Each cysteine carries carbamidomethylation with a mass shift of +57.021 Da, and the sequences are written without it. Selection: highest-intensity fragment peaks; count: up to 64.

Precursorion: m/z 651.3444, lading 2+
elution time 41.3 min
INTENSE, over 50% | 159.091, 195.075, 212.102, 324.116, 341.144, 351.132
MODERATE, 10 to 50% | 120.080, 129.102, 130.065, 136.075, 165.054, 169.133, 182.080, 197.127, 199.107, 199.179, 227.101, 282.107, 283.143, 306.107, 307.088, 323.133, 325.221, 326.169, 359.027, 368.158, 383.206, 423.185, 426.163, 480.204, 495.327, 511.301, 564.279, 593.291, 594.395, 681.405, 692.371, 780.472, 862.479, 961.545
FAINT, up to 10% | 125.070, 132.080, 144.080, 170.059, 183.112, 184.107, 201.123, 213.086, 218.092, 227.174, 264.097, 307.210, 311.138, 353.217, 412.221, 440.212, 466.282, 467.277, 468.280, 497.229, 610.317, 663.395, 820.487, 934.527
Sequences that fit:
* NPEVGLKPVWY, probability 99%
Modifications: none | Calculated mass: 1300.6816 Da | Mass error: -5.6 ppm | Explained intensity: 60% | Bond coverage: 8 of 10 | Protein's organism: Homo sapiens | Precursor neutral mass: 1300.674 Da
Labelled peaks: y1 at 182.080, y2 at 368.158, y4 at 564.279, y5 at 692.371, y7 at 862.479, y8 at 961.545, b2 at 212.102, b3 at 341.144, b4 at 440.212, b5 at 497.229, b6 at 610.317, b9 at 934.527, b2-NH3 at 195.075, b3-H2O at 323.133, b3-NH3 at 324.116, b4-NH3 at 423.185, b5-NH3 at 480.204, b6-NH3 at 593.291, a2 at 184.107, internal PV-CO at 169.133, internal PV at 197.127, internal PE-CO at 199.107, internal PE at 227.101, internal KPV at 325.221, internal PEV at 326.169, internal PVW at 383.206, internal KPVW at 511.301, immonium Y at 136.075, immonium W at 159.091

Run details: Organism: Homo sapiens. Fragmentation: HCD.